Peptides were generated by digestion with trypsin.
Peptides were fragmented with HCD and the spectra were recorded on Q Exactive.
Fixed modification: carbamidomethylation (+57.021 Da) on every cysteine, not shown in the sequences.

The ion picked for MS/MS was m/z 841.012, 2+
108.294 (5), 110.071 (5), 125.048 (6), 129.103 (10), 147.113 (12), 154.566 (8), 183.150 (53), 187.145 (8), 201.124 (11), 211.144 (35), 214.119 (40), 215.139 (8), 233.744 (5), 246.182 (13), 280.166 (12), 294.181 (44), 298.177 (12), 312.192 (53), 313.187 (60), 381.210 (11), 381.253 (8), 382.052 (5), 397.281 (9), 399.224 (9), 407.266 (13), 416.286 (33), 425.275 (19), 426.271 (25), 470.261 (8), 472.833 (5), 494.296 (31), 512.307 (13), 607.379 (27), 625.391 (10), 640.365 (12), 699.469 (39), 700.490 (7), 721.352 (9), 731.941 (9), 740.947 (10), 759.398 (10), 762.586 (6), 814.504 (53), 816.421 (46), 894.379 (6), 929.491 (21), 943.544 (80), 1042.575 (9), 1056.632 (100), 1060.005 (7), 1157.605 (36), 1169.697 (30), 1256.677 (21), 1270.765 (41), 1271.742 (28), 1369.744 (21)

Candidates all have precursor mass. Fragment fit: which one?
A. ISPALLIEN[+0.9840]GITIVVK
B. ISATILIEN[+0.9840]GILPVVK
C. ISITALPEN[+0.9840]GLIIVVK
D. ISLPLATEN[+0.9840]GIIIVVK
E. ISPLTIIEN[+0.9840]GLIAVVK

ISPLTIIEN[+0.9840]GLIAVVK, candidate E.

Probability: 0.99
Annotation:
y10 1056.632
y9 943.544
internal PL-CO 183.150
internal PLT 312.192
y8 814.504
internal PLT-H2O 294.181
y12 1270.765
y7 699.469
internal PL 211.144
y4 416.286
b5-H2O 494.296
y11 1169.697
b6-H2O 607.379
internal PLTI 425.275
b5 512.307
y2 246.182
y1 147.113
b3 298.177
b3-H2O 280.166
b2 201.124
y14^2+ 740.947
b6 625.391
y1-H2O 129.103
internal LIAV 397.281
y14-H2O^2+ 731.941
internal SPLT 399.224
internal LT-CO 187.145
internal LT 215.139